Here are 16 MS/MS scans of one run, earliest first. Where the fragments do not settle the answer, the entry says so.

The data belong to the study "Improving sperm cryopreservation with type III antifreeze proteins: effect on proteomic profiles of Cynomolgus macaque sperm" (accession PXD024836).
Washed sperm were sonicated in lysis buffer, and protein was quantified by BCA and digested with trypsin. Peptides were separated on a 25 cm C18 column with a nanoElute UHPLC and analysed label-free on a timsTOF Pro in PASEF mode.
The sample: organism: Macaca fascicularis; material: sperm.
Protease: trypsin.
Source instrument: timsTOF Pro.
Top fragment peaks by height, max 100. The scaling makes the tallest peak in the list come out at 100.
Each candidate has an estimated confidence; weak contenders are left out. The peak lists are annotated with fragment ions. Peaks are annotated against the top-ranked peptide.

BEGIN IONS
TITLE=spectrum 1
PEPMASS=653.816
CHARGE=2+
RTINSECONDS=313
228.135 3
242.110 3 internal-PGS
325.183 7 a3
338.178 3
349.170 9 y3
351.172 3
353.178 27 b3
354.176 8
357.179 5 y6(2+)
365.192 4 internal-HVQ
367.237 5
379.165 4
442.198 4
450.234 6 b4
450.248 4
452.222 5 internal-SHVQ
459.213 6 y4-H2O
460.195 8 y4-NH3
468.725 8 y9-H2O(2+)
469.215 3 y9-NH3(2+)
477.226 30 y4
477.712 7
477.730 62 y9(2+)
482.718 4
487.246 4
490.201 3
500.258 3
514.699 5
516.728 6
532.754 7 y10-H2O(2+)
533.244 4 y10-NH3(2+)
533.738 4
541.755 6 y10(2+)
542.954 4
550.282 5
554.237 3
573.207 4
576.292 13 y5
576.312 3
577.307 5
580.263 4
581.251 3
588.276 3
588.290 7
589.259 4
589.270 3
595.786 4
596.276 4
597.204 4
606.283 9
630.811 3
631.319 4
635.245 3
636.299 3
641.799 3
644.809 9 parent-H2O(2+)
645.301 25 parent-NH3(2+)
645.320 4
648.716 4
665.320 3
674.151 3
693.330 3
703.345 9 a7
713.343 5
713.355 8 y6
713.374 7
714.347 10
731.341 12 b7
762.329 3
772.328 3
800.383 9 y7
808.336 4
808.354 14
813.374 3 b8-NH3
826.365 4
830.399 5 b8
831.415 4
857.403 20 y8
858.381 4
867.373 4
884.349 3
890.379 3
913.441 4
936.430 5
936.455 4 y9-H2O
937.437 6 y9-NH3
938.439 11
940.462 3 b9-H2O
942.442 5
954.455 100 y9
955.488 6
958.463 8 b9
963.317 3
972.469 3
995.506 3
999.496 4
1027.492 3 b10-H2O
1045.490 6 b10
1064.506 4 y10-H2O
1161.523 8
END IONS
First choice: [-18.0106]-ELQPGSHVQSDK 70%
Measured neutral mass: 1305.617 Da

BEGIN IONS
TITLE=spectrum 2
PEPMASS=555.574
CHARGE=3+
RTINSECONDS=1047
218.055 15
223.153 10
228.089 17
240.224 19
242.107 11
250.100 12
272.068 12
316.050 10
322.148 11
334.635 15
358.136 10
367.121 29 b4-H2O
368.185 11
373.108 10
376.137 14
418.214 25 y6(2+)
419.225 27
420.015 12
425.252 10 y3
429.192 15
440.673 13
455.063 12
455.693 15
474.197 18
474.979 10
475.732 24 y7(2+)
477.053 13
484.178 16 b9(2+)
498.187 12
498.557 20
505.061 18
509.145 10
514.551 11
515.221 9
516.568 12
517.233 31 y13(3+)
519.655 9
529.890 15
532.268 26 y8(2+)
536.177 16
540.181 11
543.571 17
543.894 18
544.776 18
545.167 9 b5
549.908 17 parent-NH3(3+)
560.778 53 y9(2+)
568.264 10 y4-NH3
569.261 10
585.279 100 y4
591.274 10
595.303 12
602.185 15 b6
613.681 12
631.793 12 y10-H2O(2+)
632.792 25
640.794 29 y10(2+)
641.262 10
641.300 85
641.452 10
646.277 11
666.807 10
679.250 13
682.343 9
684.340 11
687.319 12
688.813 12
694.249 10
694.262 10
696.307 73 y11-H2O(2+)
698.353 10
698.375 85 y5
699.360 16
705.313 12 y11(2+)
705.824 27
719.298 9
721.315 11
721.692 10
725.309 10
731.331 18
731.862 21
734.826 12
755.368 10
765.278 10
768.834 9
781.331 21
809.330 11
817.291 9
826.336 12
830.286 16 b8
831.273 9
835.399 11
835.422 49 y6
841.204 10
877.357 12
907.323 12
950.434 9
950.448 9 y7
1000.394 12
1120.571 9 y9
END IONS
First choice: DGT[-18.0106]EC[+57.0215]GIDHIC[+57.0215]IHR 35% / DGTE[-18.0106]C[+57.0215]GIDHIC[+57.0215]IHR 30% / D[-18.0106]GTEC[+57.0215]GIDHIC[+57.0215]IHR 25%
The doubt is over which residue is modified.
Measured neutral mass: 1663.700 Da

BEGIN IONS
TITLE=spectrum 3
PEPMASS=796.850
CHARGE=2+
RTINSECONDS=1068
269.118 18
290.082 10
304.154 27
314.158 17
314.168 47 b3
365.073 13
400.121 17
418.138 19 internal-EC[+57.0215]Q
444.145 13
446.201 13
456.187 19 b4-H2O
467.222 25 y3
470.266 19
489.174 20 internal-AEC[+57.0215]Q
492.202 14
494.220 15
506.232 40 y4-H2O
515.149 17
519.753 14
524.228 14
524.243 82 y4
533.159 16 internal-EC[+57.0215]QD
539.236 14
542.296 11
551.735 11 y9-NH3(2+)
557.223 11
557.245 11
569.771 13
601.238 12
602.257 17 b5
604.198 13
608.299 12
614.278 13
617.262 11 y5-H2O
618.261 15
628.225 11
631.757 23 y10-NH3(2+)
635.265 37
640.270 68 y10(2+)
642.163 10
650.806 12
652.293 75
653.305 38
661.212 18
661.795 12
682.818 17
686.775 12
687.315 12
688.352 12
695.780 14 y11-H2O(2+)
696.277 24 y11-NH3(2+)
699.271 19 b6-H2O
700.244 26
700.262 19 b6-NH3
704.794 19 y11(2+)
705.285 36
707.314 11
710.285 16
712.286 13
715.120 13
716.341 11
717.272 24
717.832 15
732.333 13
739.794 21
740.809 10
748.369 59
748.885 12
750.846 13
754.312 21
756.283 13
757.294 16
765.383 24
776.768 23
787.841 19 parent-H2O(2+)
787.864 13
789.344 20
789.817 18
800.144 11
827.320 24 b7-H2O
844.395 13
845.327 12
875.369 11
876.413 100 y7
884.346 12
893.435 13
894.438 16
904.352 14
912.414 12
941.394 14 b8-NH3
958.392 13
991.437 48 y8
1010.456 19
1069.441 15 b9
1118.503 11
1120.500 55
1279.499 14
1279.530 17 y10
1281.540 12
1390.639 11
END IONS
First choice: LAEC[+57.0215]QDQLQ[-17.0265]GYER 60% / LAEC[+57.0215]QDQ[-17.0265]LQGYER 15%
The doubt is over which residue is modified.
Measured neutral mass: 1591.685 Da

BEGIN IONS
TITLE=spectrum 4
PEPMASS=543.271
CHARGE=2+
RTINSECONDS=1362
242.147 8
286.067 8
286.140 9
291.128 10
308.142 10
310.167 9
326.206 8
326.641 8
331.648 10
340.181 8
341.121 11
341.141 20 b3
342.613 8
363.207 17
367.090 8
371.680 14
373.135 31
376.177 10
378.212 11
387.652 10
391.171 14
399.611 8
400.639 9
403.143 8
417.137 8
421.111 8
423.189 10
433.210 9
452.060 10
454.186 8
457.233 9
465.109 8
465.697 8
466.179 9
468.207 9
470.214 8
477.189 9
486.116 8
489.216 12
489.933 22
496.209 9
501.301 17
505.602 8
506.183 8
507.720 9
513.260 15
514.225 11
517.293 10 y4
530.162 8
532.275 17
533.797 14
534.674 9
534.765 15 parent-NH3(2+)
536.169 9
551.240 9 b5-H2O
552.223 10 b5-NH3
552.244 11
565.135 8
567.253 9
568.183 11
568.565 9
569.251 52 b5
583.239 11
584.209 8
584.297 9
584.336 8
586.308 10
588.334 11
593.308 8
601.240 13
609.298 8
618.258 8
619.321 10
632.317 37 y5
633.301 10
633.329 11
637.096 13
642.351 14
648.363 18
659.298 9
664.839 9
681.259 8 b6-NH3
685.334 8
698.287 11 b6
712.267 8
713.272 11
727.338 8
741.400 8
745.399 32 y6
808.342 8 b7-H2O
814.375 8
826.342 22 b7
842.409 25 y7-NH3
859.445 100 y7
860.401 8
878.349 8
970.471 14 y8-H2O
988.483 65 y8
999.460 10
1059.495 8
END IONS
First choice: PENLDEQIK 99%
Modifications: none; Measured neutral mass: 1084.527 Da; Termini: one end was not made by the enzyme; Residues the ladder does not order: I8-K9

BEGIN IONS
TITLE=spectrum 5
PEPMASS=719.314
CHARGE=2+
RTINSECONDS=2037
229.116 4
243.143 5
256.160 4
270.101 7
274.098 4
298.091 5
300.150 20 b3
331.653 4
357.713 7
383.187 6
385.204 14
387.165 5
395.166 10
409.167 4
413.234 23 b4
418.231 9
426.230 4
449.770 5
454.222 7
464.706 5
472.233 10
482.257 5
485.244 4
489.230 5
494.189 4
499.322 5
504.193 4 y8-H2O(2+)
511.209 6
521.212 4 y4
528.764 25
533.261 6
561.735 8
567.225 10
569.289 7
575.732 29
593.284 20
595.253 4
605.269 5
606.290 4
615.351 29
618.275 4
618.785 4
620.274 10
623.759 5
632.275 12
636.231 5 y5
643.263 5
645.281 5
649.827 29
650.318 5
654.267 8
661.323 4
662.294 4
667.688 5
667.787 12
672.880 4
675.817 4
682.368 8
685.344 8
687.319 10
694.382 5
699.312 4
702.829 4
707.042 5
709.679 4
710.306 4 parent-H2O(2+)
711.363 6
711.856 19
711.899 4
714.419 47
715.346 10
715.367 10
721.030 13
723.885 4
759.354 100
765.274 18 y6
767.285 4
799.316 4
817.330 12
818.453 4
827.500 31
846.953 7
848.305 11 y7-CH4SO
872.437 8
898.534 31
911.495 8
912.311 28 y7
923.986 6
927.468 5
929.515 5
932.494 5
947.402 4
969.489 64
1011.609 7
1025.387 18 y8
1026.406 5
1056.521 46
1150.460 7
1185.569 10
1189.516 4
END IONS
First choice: ALDLLM[+15.9949]EDGEC[+57.0215]R 90%
Modifications: oxidation on M6 and carbamidomethylation on C11; Measured neutral mass: 1436.613 Da; Termini: one end was not made by the enzyme; Residues the ladder does not order: A1-D3, G9-R12

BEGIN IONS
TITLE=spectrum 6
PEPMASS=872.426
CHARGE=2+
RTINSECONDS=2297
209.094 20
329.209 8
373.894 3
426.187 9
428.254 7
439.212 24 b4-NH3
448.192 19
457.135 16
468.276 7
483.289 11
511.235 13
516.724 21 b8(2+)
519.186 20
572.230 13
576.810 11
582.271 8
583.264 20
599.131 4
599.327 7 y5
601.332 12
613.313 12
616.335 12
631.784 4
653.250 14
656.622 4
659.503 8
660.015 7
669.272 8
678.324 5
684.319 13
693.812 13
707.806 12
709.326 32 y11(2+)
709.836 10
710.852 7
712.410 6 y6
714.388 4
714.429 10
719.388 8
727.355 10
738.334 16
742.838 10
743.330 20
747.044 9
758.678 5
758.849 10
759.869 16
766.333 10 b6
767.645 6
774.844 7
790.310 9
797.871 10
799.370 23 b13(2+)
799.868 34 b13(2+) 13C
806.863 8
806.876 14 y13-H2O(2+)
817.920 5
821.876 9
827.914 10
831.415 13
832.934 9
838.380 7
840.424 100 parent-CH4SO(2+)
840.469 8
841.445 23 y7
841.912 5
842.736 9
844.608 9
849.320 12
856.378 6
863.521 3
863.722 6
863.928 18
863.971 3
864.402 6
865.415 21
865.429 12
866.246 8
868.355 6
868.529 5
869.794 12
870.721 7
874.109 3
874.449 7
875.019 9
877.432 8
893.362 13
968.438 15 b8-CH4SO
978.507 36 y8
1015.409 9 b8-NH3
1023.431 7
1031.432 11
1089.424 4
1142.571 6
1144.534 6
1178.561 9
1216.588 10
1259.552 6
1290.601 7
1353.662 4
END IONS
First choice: LNVEM[+15.9949]YHEIMHALK 99%
Modifications: oxidation on M5; Measured neutral mass: 1742.837 Da; Termini: one end was not made by the enzyme; Residues the ladder does not order: L1-V3, E4-Y6, M10-L13

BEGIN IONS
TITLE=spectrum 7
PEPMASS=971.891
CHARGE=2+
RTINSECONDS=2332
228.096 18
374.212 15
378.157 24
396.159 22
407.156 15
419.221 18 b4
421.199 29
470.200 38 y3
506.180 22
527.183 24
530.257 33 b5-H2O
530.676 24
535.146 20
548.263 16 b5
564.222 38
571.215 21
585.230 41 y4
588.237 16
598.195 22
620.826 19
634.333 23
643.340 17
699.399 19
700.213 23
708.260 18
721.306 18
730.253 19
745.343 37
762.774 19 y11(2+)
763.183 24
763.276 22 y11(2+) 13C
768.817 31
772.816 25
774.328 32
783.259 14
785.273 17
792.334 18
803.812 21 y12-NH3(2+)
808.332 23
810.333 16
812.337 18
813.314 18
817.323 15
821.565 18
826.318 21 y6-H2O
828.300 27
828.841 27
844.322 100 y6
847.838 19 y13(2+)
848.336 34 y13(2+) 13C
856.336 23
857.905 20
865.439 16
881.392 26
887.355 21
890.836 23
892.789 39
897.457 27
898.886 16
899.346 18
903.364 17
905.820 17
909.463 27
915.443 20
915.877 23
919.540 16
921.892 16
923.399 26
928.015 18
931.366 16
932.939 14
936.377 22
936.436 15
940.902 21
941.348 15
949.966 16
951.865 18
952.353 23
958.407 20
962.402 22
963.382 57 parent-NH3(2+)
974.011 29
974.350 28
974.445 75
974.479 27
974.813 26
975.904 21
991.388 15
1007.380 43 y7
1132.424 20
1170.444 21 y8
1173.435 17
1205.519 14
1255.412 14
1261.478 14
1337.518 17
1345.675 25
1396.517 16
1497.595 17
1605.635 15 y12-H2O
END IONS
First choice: FTAVED[-18.0106]QYYC[+57.0215]VDC[+57.0215]YK 65% / FTAVE[-18.0106]DQYYC[+57.0215]VDC[+57.0215]YK 20%
The doubt is over which residue is modified.
Measured neutral mass: 1941.767 Da

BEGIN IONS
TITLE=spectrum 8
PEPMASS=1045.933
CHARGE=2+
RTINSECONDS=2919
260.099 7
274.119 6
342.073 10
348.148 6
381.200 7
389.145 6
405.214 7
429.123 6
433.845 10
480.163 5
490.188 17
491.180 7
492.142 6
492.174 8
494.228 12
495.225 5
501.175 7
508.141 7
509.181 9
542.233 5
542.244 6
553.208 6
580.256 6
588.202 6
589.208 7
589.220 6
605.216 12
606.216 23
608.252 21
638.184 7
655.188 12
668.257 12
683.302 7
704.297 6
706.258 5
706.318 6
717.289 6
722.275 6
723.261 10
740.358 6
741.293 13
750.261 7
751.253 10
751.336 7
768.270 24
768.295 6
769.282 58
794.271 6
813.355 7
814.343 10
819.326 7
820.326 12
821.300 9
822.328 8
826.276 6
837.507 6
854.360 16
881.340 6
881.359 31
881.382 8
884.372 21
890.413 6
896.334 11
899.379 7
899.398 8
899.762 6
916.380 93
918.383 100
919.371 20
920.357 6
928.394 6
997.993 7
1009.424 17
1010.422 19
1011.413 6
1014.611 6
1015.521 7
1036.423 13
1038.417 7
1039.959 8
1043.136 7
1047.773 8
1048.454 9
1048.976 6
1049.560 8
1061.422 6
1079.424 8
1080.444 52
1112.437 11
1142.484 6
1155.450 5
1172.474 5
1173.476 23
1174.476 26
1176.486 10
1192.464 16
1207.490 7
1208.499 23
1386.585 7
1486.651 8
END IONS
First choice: no peptide assigned
Measured neutral mass: 2089.851 Da

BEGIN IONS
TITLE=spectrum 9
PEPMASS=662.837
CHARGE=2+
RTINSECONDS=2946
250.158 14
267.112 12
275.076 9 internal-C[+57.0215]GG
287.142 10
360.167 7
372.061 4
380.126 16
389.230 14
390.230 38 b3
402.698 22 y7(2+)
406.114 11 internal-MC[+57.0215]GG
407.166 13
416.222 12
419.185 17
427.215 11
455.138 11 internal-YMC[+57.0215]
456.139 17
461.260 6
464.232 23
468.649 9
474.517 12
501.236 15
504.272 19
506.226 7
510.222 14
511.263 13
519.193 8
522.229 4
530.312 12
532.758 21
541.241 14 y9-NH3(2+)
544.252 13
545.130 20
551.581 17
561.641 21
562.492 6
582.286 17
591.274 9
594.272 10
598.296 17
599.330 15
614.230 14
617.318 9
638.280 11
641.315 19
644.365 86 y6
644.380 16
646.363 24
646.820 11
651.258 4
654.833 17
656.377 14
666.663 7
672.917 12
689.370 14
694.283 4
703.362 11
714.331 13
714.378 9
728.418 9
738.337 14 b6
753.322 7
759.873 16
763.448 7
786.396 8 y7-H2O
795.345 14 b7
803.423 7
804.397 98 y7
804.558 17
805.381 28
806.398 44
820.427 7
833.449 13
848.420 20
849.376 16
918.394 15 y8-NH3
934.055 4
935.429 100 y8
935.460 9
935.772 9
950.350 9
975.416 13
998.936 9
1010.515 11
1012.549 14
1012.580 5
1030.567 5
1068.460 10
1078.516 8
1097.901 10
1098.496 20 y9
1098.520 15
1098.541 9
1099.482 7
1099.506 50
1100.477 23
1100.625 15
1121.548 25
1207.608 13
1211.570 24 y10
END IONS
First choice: LLYMC[+57.0215]GGLLER 99%
Modifications: carbamidomethylation on C5; Measured neutral mass: 1323.659 Da; Residues the ladder does not order: L8-R11

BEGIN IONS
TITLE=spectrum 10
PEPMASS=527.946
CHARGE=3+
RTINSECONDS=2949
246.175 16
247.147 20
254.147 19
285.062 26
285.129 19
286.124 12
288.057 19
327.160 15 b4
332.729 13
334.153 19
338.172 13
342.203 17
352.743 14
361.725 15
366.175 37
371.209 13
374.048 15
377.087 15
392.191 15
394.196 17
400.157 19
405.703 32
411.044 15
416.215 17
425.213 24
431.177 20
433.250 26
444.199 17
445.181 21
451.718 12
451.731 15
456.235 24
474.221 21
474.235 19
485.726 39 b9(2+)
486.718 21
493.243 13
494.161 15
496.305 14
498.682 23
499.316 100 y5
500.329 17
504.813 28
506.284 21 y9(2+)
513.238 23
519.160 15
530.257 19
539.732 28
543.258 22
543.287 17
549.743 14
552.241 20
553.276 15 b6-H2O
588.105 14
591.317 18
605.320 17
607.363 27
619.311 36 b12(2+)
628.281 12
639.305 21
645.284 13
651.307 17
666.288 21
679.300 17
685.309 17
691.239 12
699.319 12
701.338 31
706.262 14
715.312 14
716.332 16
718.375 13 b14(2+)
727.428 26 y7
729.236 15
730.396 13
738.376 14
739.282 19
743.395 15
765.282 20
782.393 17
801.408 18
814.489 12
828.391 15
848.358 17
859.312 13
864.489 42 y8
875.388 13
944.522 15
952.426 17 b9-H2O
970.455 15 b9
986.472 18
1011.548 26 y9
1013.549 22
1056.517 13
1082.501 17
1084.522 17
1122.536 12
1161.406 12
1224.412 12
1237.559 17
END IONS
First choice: PGTAMIFHDIPGVVK 99%
Modifications: none; Measured neutral mass: 1580.816 Da; Termini: one end was not made by the enzyme; Residues the ladder does not order: P1-A4, M5-I6, P11-G12

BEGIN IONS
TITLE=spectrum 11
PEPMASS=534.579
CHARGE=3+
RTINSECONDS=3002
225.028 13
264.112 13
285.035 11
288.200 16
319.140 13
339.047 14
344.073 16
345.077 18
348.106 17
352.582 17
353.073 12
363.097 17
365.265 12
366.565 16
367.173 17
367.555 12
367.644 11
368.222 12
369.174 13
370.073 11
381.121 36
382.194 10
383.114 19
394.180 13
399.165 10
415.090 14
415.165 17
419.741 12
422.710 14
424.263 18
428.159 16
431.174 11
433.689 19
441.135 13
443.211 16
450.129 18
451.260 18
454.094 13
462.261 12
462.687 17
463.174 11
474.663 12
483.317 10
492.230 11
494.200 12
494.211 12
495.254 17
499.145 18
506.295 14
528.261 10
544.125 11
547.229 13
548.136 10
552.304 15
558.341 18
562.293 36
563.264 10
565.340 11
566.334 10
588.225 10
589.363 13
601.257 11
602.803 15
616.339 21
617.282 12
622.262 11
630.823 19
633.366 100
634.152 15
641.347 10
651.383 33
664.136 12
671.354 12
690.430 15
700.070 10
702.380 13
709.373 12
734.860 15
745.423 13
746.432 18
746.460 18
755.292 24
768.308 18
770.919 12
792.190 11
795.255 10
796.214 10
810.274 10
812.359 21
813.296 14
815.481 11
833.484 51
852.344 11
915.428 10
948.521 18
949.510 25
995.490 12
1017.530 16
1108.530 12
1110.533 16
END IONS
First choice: none found
Measured neutral mass: 1600.715 Da

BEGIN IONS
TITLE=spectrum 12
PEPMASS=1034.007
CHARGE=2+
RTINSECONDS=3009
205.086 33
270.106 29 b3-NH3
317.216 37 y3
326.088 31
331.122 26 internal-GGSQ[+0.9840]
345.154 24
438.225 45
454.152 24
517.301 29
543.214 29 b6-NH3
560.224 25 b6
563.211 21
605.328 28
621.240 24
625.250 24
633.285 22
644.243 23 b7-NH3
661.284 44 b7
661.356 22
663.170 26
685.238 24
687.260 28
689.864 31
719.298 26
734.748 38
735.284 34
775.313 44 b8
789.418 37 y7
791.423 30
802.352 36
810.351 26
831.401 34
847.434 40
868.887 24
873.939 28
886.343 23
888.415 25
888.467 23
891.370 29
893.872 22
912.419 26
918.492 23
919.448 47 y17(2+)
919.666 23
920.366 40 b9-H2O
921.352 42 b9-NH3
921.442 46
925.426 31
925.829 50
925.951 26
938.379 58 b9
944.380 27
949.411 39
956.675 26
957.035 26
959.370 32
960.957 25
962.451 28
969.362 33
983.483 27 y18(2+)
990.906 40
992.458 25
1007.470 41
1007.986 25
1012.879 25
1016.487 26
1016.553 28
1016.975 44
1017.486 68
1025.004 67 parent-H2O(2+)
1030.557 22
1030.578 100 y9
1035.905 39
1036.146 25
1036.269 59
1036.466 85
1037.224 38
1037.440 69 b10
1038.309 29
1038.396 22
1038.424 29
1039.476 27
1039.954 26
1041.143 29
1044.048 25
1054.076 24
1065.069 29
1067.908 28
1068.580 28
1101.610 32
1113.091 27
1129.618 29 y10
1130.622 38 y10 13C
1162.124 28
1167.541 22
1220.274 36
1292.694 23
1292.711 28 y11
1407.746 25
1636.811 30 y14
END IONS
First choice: TQGGSQ[+0.9840]TNYVLQTEELVAK 40% / TQ[+0.9840]GGSQTNYVLQTEELVAK 35% / TQGGSQTN[+0.9840]YVLQTEELVAK 20%
The doubt is over which residue is modified.
Measured neutral mass: 2065.999 Da

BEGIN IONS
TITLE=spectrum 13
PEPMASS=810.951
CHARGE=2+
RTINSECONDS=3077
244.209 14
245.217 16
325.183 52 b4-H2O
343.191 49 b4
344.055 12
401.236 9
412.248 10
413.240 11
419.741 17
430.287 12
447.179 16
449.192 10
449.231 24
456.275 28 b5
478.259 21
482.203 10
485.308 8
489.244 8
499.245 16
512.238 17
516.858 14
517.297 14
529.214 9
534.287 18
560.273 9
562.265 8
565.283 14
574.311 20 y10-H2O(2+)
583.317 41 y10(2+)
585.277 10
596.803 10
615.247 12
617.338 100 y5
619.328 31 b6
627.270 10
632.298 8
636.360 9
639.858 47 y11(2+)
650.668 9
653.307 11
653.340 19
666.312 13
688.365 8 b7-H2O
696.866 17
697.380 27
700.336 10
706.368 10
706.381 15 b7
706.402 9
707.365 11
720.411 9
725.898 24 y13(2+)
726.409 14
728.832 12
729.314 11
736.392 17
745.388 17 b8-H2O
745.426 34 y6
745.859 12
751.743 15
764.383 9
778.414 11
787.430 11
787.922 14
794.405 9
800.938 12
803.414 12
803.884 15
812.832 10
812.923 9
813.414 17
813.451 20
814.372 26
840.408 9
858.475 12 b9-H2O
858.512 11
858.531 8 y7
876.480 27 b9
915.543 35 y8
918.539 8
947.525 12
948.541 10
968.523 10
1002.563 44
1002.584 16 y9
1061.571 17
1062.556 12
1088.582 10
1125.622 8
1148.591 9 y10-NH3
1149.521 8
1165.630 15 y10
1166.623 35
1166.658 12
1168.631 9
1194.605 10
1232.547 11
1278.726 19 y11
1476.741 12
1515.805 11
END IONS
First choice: GITALYSGLKPTMIR 99%
Modifications: none; Measured neutral mass: 1619.887 Da; Termini: one end was not made by the enzyme; Residues the ladder does not order: G1-I2, T3-A4, P11-R15

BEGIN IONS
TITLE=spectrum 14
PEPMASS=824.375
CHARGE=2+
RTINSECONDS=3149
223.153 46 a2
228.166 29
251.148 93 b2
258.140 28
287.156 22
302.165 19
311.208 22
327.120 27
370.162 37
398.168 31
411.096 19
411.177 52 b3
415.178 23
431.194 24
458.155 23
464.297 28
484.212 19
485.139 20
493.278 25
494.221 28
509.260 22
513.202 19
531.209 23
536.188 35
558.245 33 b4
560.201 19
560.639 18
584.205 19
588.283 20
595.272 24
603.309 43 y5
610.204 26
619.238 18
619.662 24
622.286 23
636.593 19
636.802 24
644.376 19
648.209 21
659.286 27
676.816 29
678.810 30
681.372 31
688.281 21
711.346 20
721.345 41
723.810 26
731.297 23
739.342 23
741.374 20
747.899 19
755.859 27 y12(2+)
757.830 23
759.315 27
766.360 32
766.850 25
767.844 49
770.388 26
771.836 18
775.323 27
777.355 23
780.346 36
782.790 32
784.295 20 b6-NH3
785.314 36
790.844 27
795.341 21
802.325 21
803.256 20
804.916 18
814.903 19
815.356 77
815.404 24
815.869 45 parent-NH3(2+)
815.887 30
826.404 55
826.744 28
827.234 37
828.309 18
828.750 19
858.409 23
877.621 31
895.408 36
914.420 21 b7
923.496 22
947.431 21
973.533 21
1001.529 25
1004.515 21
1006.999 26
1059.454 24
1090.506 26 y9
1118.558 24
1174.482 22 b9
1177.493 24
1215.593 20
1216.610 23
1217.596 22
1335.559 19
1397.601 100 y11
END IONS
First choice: HLC[+57.0215]FENLMEGIER 99%
Modifications: carbamidomethylation on C3; Measured neutral mass: 1646.735 Da; Termini: one end was not made by the enzyme; Residues the ladder does not order: E5-L7, G10-R13

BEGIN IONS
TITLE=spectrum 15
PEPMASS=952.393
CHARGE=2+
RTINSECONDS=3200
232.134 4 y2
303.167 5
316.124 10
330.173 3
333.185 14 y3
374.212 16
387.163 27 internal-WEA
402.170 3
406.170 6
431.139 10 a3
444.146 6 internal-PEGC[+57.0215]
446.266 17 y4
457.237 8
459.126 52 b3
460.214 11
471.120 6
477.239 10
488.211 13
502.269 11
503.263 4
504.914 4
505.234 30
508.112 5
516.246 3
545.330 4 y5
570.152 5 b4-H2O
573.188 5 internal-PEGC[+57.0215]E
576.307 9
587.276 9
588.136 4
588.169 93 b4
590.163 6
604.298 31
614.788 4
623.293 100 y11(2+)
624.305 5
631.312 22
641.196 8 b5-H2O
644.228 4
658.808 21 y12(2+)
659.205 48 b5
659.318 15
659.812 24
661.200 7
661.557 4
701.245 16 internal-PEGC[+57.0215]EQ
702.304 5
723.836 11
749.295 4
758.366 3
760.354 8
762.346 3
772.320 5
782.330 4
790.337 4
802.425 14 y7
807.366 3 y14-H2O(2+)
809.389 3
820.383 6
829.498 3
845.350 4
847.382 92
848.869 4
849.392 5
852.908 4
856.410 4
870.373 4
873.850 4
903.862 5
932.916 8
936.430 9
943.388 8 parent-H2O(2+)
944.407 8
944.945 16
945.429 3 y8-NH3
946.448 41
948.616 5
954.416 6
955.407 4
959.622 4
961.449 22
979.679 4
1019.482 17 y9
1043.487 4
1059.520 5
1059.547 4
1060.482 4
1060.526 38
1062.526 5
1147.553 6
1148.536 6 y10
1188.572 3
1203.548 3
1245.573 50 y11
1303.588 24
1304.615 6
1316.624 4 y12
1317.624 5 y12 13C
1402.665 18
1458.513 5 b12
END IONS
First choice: C[+39.9949]EWEAPEGC[+57.0215]EQVLTGR 70%
Measured neutral mass: 1902.771 Da

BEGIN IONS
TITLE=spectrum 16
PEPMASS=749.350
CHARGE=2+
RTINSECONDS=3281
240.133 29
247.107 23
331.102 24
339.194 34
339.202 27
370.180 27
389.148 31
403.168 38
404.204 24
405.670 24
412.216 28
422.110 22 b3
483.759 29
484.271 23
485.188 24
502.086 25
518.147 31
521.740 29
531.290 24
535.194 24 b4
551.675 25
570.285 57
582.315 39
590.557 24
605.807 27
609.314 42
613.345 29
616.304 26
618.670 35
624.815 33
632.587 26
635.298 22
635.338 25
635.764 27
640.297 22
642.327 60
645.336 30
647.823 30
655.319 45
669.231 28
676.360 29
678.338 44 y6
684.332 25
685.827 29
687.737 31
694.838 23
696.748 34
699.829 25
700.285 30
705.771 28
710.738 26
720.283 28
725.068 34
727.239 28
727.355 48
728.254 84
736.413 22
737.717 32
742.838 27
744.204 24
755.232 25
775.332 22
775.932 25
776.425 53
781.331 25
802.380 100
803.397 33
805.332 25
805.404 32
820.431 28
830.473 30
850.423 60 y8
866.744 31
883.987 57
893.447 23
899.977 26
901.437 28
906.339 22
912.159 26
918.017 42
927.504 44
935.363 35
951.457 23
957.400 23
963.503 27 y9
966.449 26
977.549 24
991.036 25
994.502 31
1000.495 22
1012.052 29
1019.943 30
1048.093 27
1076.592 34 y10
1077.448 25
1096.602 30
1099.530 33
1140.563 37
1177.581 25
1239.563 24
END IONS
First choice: C[+57.0215]C[+57.0215]TLIATPVGYDK 40%
Measured neutral mass: 1496.685 Da